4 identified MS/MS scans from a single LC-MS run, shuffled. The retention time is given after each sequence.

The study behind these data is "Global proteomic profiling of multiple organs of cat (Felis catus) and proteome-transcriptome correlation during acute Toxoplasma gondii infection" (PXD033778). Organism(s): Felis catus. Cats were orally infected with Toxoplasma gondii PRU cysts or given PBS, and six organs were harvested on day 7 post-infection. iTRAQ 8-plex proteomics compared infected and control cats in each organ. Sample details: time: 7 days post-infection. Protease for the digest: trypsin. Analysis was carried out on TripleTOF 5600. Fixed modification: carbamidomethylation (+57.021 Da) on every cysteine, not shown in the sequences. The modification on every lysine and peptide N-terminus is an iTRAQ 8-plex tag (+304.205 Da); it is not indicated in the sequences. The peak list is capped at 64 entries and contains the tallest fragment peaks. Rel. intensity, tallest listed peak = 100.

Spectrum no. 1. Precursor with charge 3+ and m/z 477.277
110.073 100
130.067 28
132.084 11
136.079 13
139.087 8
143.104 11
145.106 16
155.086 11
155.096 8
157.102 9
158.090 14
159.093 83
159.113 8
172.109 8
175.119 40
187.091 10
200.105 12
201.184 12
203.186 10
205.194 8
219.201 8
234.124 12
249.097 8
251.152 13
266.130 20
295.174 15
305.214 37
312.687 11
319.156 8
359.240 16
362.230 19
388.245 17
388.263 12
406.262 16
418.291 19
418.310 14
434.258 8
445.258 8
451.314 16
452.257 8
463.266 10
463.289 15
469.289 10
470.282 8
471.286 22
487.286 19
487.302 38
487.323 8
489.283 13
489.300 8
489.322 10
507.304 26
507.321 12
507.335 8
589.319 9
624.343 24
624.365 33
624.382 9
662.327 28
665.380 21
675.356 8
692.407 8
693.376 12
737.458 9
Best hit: TTWLHQALR, 99%
Peak identities: H immonium (110.073), y1-NH3 (158.090), W immonium (159.093), y1 (175.119), whole tag (305.214), y5++ (312.687), y3 (359.240), b1 (406.262), b5-H2O++ (463.266), y4-H2O (469.289), y4 (487.302), b2-H2O (489.300), b2 (507.304), y5 (624.365), a3 (665.380), b3 (693.376)
tR = 35.3 min

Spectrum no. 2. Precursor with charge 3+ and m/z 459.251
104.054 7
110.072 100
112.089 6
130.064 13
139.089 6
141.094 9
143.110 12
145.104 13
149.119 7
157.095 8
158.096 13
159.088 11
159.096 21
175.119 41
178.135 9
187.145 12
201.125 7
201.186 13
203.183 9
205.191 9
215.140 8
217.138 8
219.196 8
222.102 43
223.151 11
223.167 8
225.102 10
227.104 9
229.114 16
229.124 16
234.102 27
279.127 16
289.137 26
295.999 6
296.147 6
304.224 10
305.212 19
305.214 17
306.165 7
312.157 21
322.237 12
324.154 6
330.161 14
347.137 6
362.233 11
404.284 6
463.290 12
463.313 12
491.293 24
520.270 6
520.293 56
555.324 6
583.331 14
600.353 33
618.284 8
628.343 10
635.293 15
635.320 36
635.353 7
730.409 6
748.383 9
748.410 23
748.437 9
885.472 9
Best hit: WHIDTIMR, 99%
Peak identities: M immonium (104.054), H immonium (110.072), y1 (175.119), int TI-CO (187.145), int TI (215.140), y2-NH3 (289.137), whole tag (305.214), y2 (306.165), a1 (463.290), b1 (491.293), y4 (520.293), a2 (600.353), y5-NH3 (618.284), b2 (628.343), y5 (635.320), y6 (748.410), y7 (885.472)
tR = 34.1 min

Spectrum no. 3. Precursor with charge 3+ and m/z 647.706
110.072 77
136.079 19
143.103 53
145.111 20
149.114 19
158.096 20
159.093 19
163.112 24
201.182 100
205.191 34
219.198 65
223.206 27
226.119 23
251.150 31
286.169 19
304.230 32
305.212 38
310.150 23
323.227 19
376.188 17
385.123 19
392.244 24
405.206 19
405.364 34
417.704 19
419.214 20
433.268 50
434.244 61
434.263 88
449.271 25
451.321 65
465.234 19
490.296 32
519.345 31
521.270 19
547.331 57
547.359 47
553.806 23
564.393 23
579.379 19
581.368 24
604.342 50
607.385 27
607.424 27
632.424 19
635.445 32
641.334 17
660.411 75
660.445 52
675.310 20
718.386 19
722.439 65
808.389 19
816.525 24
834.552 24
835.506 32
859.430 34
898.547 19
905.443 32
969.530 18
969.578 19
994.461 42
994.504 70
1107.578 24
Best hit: QGNM[+15.9949]TAALQAALK, 99%
Peak identities: whole tag (305.212), b1 (433.268), y1 (451.321), b2 (490.296), y2 (564.393), b3 (604.342), y3 (635.445), y5 (834.552), b6-H2O (905.443), b7 (994.504), b8 (1107.578)
tR = 29.4 min

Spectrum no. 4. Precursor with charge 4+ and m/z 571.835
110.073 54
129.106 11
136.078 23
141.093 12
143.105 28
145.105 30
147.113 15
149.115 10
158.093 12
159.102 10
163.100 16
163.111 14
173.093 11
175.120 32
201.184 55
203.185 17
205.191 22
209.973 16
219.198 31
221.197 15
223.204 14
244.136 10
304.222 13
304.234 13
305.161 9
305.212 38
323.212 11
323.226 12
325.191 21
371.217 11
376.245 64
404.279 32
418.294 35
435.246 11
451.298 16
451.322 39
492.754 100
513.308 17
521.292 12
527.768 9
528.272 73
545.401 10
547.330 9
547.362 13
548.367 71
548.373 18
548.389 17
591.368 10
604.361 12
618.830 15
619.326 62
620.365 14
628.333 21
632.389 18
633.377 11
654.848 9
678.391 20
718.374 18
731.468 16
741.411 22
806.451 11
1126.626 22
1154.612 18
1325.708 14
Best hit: IEGHQDAVTAALLIPK, 90%
Peak identities: H immonium (110.073), whole tag (305.212), b4++ (371.217), b1 (418.294), b5++ (435.246), y1 (451.322), b6++ (492.754), b7++ (528.272), b2 (547.330), y2 (548.373), b3 (604.361), b9-H2O++ (619.326), b9++ (628.333), b10-H2O++ (654.848), b4 (741.411), b8 (1154.612)
tR = 37.6 min